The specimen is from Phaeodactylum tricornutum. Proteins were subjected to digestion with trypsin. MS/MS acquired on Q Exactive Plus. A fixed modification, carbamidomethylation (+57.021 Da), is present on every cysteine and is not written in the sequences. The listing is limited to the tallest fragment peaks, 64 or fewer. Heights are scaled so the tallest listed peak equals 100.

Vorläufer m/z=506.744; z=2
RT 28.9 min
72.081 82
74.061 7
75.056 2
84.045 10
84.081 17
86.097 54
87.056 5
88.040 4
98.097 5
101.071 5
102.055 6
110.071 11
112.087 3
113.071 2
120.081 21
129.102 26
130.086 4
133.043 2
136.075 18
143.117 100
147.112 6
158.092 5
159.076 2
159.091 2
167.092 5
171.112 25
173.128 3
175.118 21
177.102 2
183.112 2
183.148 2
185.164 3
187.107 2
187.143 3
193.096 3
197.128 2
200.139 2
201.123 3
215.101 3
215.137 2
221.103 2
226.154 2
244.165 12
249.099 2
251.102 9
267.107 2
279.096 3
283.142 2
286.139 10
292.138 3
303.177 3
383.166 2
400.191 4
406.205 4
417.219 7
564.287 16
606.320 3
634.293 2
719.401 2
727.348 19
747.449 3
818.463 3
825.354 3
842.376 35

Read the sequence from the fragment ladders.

Precursor m/z = 506.744, charge = 2+, neutral mass = 1011.473 Da.

y series (read from the C-terminus; start 19.018, water plus a proton):
y1 175.118: +156.100 = R
y2 303.177: +128.059 = Q
y3 417.219: +114.042 = N
y4 564.287: +147.068 = F
y5 727.348: +163.061 = Y
y6 842.376: +115.028 = D
From: last y ion; to: whole peptide (MH+); difference: 170.10 = a gap consistent with A + V, or G + L/I

The b series is read from the N-terminus and starts from a proton (1.007):
b2 171.112: +170.105 = a gap consistent with A + V, or G + L/I
b3 286.139: +115.027 = D

From these steps alone: <gap 170.105>DYFNQR.

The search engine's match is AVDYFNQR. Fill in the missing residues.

170.105: AV, 170.106 by calculation
Whole peptide: calculated 1011.477 Da, measured 1011.473.

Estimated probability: 99%
Ions assigned:
y1: 175.118
y2: 303.177
y3: 417.219
y4: 564.287
y5: 727.348
y6: 842.376
b2: 171.112
b3: 286.139
y1-17: 158.092
y3-17: 400.191
y6-17: 825.354
a2: 143.117
VD-28 internal: 187.107
VD internal: 215.101
DY-28 internal: 251.102
DY internal: 279.096
imm V: 72.081
imm Q-17: 84.045
imm N: 87.056
imm D: 88.040
imm Q: 101.071
imm R-17: 112.087
imm F: 120.081
imm Y: 136.075